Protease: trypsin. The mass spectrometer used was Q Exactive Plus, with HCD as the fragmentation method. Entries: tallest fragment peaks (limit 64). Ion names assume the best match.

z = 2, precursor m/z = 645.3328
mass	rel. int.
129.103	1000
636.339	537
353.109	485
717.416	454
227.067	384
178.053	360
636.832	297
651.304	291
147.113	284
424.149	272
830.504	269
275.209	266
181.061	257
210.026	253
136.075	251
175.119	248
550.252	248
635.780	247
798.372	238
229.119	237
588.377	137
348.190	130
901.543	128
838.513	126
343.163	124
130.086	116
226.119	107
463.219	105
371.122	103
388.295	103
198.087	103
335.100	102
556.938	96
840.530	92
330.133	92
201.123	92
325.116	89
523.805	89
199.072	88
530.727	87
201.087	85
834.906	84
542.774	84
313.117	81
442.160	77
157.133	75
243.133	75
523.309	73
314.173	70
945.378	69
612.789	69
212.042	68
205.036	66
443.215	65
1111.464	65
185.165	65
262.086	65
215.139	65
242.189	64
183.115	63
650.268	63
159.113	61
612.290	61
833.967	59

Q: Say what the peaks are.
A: 129.103 y1-H2O, 130.086 y1-NH3, 147.113 y1, 227.067 b2-H2O, 275.209 y2, 314.173 int AIE, 330.133 int EAE, 371.122 b4-H2O, 388.295 y3, 442.160 b5-H2O, 443.215 int IEAE, 523.309 y10++, 588.377 y5, 636.339 p-H2O++, 636.832 p-NH3++, 717.416 y6, 830.504 y7, 901.543 y8

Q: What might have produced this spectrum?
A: EDGSAIEAEIKK
Match probability: 0.99
Probable second peptide in the scan: LDNM[+15.9949]FTSDSNK [z=2] - 229.119 b2, 343.163 b3, 348.190 y3, 463.219 y4, 550.252 y5, 798.372 y7